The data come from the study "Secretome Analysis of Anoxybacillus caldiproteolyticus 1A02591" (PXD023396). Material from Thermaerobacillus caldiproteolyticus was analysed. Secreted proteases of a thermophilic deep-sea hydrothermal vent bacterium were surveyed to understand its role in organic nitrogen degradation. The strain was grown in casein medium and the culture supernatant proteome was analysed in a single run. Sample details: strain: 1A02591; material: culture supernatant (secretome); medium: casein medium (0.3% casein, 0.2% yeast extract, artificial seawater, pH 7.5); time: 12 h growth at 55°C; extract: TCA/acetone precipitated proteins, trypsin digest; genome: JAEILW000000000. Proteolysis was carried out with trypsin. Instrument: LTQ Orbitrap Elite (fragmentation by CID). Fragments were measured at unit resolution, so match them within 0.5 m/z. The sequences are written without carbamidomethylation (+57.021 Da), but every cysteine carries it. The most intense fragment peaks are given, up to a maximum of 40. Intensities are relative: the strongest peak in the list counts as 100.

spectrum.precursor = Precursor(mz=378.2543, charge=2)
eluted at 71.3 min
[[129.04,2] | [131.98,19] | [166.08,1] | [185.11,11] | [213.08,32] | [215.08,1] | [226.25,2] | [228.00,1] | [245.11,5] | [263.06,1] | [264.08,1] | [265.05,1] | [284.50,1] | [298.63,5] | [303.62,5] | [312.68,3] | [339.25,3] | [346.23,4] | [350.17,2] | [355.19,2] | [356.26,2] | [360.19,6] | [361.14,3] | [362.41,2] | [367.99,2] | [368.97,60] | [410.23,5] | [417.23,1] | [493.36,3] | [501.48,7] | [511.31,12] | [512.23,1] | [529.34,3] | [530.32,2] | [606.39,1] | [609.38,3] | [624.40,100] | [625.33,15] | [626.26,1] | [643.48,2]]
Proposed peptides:
- KPLATIL	0.99
PTMs: none; Chemical formula: C36H66N8O9; Monoisotopic mass: 754.4953 Da; Share of listed intensity explained: 70%; Cleavages seen: 5 of 6; Specificity: one end was not made by the enzyme; Order not fixed by the main ion series: K1-P2
Ions assigned:
ion	m/z
y1	131.98
b2	226.25
y2	245.11
b3	339.25
y3	346.23
prec-18^2	368.97
b4	410.23
b5-18	493.36
b5	511.31
b5 isotope	512.23
y6-18	609.38
b6	624.40
b6 isotope	625.33